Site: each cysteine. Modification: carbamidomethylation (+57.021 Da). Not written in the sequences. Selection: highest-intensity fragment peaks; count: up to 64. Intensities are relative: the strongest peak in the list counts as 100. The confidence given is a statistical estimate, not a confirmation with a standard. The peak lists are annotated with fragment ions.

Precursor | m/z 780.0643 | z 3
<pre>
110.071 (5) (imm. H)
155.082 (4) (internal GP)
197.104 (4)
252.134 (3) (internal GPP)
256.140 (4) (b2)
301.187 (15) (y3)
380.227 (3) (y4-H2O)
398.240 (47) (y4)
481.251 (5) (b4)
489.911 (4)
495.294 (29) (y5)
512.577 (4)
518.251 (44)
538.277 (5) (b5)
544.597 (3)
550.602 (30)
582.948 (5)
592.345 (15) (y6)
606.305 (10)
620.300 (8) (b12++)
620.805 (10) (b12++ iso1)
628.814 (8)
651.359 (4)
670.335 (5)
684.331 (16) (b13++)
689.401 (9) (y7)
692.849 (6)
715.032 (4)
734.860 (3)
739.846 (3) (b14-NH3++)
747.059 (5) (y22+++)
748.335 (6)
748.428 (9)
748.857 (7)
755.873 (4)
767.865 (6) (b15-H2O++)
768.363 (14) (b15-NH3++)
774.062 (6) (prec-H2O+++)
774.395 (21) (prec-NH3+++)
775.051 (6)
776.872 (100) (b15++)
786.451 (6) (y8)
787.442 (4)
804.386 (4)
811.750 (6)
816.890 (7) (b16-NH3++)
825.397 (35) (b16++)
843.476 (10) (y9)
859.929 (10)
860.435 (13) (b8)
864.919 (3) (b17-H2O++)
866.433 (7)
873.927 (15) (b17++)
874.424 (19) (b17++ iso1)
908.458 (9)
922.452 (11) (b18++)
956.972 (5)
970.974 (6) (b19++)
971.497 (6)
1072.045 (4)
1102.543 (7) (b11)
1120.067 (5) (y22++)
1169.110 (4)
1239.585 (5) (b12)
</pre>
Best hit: (ac)-GRPQGPPQQGGHQQGPPPPPPGK [high]
Modifications: acetylation on the N-terminus | Theoretical neutral mass: 2337.1727 Da | Explained intensity: 68% | Backbone bonds with an ion: 15 of 22 | Protein: Salivary acidic proline-rich phosphoprotein 1/2 (PRH1, P02810) | Position in protein: 123-145 | Species: Homo sapiens | Precursor neutral mass: 2337.171 Da | Residues whose order the peaks leave open: P3-Q4, P6-Q8, Q9-G11, P21-K23

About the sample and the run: Sampled organism(s): Homo sapiens. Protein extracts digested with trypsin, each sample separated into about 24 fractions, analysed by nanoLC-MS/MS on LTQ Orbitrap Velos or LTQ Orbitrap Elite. The digesting enzyme was trypsin. Ions fragmented via HCD.